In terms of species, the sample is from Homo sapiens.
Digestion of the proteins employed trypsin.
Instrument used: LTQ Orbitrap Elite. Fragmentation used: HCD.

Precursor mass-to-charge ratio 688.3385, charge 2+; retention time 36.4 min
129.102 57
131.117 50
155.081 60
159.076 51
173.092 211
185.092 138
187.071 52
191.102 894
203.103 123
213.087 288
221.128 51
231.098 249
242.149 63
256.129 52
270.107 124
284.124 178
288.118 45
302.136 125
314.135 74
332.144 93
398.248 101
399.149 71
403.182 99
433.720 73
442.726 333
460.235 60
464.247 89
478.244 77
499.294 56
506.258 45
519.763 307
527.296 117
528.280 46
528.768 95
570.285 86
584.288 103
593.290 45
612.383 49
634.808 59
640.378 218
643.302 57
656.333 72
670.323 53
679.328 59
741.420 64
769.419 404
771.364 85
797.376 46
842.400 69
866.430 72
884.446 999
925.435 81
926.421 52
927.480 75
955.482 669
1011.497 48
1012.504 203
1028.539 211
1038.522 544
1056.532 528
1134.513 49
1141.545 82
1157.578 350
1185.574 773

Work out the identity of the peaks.
191.102 y2 +TA; 242.149 b2 +LQ; 398.248 b3 +R; 527.296 b4 +E; 640.378 b5 +L; 769.419 b6 +E; 884.446 b7 +D; 442.726 b7++; 955.482 b8 +A; 478.244 b8++; 1056.532 b9 +T; 528.768 b9++; 1185.574 b10 +E; 593.290 b10++; 173.092 y2-H2O; 302.136 y3-H2O; 403.182 y4-H2O; 866.430 b7-H2O; 433.720 b7-H2O++; 1038.522 b9-H2O; 519.763 b9-H2O++; 584.288 b10-H2O++; 634.808 b11-H2O++; 499.294 a4; 612.383 a5; 741.420 a6; 1028.539 a9; 1157.578 a10; 679.328 precursor-H2O++; 159.076 internal-DA-CO; 187.071 internal-DA; 203.103 internal-TE-CO; 213.087 internal-TE-H2O; 231.098 internal-TE; 270.107 internal-DAT-H2O; 288.118 internal-DAT; 314.135 internal-TET-H2O; 332.144 internal-TET; 528.280 internal-RELE

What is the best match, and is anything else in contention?
#1 LQRELEDATETA [0.99]